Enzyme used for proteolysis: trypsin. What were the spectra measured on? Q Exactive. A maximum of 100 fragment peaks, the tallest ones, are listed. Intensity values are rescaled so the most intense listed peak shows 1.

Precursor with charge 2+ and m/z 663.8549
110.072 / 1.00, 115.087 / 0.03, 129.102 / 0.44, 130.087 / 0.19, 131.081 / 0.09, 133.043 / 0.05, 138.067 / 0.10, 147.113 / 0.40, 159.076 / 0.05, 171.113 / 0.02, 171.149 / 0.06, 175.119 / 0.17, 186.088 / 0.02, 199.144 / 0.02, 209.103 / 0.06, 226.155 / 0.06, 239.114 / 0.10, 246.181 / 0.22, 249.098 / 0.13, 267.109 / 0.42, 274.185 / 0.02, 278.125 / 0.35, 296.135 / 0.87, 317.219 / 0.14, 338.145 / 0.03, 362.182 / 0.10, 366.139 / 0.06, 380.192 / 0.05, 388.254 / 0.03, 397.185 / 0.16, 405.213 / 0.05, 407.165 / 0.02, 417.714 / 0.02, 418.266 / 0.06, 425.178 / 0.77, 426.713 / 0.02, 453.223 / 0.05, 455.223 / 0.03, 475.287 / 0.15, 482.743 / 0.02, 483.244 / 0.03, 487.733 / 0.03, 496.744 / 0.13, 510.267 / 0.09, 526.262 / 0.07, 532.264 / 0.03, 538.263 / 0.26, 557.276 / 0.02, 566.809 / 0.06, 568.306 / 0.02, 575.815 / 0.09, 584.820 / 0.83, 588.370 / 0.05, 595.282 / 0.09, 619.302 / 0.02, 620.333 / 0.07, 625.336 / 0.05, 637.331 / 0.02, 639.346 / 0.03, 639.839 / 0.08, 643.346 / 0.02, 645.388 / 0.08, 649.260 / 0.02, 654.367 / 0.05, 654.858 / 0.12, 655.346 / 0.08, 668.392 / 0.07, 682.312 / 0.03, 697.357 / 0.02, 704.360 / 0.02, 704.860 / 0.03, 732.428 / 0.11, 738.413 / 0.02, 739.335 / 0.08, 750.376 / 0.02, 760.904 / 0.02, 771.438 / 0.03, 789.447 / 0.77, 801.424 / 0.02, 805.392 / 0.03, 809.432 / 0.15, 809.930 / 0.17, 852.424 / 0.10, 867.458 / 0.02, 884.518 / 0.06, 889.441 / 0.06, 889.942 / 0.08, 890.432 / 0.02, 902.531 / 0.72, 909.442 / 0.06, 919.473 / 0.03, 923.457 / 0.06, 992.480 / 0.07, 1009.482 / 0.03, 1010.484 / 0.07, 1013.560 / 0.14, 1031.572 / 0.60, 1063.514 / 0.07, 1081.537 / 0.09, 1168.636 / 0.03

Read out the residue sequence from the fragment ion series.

Precursor m/z 663.8549, charge 2+, neutral mass 1325.695 Da.

In the y series, reading runs from the C-terminus and begins at water plus a proton (19.018):
y1 147.113: +128.095 = K
y2 246.181: +99.068 = V
y3 317.219: +71.038 = A
y4 418.266: +101.047 = T
y5 475.287: +57.021 = G
y6 588.370: +113.083 = L/I
y7 645.388: +57.018 = G
y8 732.428: +87.040 = S
y9 789.447: +57.019 = G
y10 902.531: +113.084 = L/I
y11 1031.572: +129.041 = E
y12 1168.636: +137.064 = H
Gap from the last y ion to MH+: 158.07 = a gap, perhaps A + S, or G + T

b-ion ladder, read starting at the N-terminus, from a single proton (1.007):
b2 159.076: +158.069 = a gap, perhaps A + S, or G + T
b3 296.135: +137.059 = H
b4 425.178: +129.043 = E
b5 538.263: +113.085 = L/I
b6 595.282: +57.019 = G
b7 682.312: +87.030 = S
b8 739.335: +57.023 = G
b9 852.424: +113.089 = L/I
b10 909.442: +57.018 = G
b11 1010.484: +101.042 = T
b12 1081.537: +71.053 = A
Difference between MH+ less water and the last b ion: 227.15 = a gap, perhaps A + R, or K + V

That gives <gap 158.069>HELGSGLGTAVK; these steps do not settle the rest. Mass does not tell L from I, so L stands for either.

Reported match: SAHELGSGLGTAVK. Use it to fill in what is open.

- SA: calculated 158.069, observed 158.069
Calculated mass 1325.694 Da; observed 1325.695 Da.

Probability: 99%
Peaks accounted for: 147.113 = y1+, 246.181 = y2+, 317.219 = y3+, 418.266 = y4+, 475.287 = y5+, 588.370 = y6+, 645.388 = y7+, 732.428 = y8+, 789.447 = y9+, 902.531 = y10+, 1031.572 = y11+, 1168.636 = y12+, 584.820 = y12++, 620.333 = y13++, 159.076 = b2+, 296.135 = b3+, 425.178 = b4+, 538.263 = b5+, 595.282 = b6+, 682.312 = b7+, 739.335 = b8+, 852.424 = b9+, 426.713 = b9++, 909.442 = b10+, 455.223 = b10++, 1010.484 = b11+, 1081.537 = b12+, 129.102 = y1-H2O+, 130.087 = y1-NH3+, 771.438 = y9-H2O+, 884.518 = y10-H2O+, 1013.560 = y11-H2O+, 575.815 = y12-H2O++, 278.125 = b3-H2O+, 407.165 = b4-H2O+, 417.714 = b9-H2O++, 992.480 = b11-H2O+, 496.744 = b11-H2O++, 1063.514 = b12-H2O+, 532.264 = b12-H2O++, 131.081 = a2+, 397.185 = a4+, 510.267 = a5+, 654.858 = prec-H2O++, 655.346 = prec-NH3++, 171.113 = internal-LG, 209.103 = internal-AH, 239.114 = internal-HE-CO, 249.098 = internal-HE-H2O, 267.109 = internal-HE, 338.145 = internal-AHE, 362.182 = internal-HEL-H2O, 380.192 = internal-HEL, 110.072 = imm. H